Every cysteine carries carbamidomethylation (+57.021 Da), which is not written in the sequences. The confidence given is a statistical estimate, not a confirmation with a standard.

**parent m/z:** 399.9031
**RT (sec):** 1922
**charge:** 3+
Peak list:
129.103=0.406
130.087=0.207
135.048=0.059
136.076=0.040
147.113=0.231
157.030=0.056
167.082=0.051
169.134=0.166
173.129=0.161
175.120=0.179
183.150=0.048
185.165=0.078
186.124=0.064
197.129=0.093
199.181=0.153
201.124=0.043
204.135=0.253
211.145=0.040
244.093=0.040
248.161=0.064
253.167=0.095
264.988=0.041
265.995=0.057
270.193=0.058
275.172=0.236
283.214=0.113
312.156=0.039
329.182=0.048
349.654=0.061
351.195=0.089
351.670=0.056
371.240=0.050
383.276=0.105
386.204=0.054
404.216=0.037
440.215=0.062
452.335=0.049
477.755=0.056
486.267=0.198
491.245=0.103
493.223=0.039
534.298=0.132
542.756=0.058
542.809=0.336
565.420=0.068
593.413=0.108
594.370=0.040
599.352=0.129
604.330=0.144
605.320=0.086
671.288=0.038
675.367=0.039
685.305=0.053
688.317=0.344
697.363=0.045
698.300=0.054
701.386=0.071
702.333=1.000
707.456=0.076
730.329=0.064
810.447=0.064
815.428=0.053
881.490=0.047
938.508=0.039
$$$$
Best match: LLRPLNSEAGK
P(correct): 99%
Mods: none
Share of listed intensity explained: 42%
Bonds covered: 9 of 10
From protein: Photosystem II reaction center protein H (psbH, P22666)
Location: 29-39
Neutral mass: 1196.687 Da
Matched peaks: 147.11: y1 +K, 204.14: y2 +G, 275.17: y3 +A, 404.22: y4 +E, 491.25: y5 +S, 815.43: y8 +PLN, 486.27: y9++ +R, 542.81: y10++ +L, 383.28: b3 +LLR, 593.41: b5 +PL, 707.46: b6 +N, 129.10: y1-H2O, 130.09: y1-NH3, 186.12: y2-H2O, 386.20: y4-H2O, 477.76: y9-NH3++, 534.30: y10-NH3++, 199.18: a2, 565.42: a5, 599.35: p++

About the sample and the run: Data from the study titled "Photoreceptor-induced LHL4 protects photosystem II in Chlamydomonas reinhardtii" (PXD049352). Taxonomy: Chlamydomonas reinhardtii. Proteolytic enzyme: trypsin. The peptides were measured on Orbitrap Exploris 480.